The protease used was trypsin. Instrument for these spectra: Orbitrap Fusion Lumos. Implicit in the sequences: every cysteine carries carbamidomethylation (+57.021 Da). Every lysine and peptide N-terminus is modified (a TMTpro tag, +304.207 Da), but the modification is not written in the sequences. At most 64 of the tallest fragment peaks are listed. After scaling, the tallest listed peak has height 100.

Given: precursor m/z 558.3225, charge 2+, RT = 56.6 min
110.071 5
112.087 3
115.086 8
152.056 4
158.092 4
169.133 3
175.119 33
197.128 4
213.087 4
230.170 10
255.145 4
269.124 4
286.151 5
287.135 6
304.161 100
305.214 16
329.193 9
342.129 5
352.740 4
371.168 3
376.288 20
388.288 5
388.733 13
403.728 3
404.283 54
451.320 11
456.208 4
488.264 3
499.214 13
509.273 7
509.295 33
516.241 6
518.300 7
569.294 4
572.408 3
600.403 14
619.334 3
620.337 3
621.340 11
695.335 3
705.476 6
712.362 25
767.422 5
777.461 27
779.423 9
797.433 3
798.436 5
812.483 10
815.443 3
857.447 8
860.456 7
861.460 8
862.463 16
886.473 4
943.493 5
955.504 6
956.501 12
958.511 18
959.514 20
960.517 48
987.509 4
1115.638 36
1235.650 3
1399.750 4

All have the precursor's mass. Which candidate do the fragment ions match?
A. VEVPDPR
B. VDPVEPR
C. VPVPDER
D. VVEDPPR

Candidate C: VPVPDER. b and y ions with a match: 3 for A, 3 for B, 7 for C and 3 for D.

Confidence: 0.95
What each peak is: 112.087 (imm. R-NH3); 158.092 (y1-NH3); 175.119 (y1); 286.151 (y2-H2O); 287.135 (y2-NH3); 304.161 (y2); 305.214 (intact tag); 342.129 (internal PDE); 376.288 (a1); 404.283 (b1); 499.214 (y4-NH3); 516.241 (y4); 572.408 (a3); 600.403 (b3); 695.335 (y6-NH3); 712.362 (y6); 812.483 (b5); 1115.638 (precursor)